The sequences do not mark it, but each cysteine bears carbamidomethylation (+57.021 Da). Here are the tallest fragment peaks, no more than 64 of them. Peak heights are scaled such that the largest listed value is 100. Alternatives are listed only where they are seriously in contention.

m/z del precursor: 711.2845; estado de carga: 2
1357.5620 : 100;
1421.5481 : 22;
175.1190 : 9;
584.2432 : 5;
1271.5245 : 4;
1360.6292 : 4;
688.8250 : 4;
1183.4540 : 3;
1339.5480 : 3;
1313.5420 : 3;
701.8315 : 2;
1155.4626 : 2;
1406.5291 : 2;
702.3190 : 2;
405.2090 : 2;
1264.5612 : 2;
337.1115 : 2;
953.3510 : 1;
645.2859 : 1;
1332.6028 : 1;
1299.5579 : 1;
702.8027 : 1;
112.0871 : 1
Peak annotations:
ion	m/z
y1+ +R	175.1190
y3+ +TE	405.2090
b4+	337.1115
y5-H2O+	645.2859
b11-CH4SO+	1183.4540
imm R-NH3	112.0871
Peptide: GGAEQFM[Oxidation]EETER with a sodium ion in place of a proton (+21.982 Da); the site is not settled (prob. 40%); alternatively anything else (prob. 60%)

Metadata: Biological source: Mus musculus. Recorded for this sample: material: testis; genotype: wild type; extract: PDCD5 immunoprecipitate. Digestion enzyme: trypsin. The data come from Q Exactive Plus. Multiply charged fragments may be listed at their singly charged m/z, since the data were charge-deconvoluted.